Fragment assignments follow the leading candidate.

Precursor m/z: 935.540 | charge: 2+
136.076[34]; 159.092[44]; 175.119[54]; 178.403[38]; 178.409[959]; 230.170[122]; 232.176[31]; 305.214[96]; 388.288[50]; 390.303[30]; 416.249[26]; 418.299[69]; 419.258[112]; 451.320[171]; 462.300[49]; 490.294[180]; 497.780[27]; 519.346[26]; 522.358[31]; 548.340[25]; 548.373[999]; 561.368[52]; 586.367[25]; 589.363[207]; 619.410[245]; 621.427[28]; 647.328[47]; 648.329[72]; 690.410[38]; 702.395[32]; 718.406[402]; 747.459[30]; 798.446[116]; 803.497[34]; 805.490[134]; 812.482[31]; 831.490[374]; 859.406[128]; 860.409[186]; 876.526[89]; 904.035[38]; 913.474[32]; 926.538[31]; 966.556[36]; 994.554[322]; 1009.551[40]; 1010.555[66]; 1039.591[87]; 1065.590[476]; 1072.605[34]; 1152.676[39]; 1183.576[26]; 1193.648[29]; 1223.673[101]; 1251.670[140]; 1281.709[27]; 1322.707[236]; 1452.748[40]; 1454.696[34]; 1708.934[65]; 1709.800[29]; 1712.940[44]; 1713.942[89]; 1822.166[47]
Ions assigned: 451.32: y1 +K[+304.2071], 548.37: y2 +P, 619.41: y3 +A, 805.49: y4 +W, 876.53: y5 +A, 1039.59: y6 +Y, 1152.68: y7 +I, 1281.71: y8 +E, 419.26: b1 +[+304.2071]-N, 490.29: b2 +A, 589.36: b3 +V, 718.41: b4 +E, 831.49: b5 +I, 994.55: b6 +Y, 1065.59: b7 +A, 1251.67: b8 +W, 1322.71: b9 +A, 462.30: a2, 561.37: a3, 690.41: a4, 803.50: a5, 966.56: a6, 1223.67: a8, 926.54: p-H2O++, 136.08: imm(Y), 159.09: imm(W), 305.21: intact tag
Likeliest peptide: [+304.2071]-NAVEIYAWAPK[+304.2071]
Confidence: secure
Elemental formula: C76[13C]14H138N16[15N]4O22
Theoretical neutral mass: 1869.0646 Da
Bond coverage: 10 of 10
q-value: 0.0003
Source protein: TRAF2 and NCK-interacting protein kinase (TNIK, Q9UKE5)
Protein positions: 1164-1174
Organism: Homo sapiens

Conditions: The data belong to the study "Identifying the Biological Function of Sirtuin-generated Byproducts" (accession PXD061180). The origin of the sample is Homo sapiens. Proteins were cut into peptides with trypsin. Fragmentation: HCD; instrument: Orbitrap Fusion Lumos.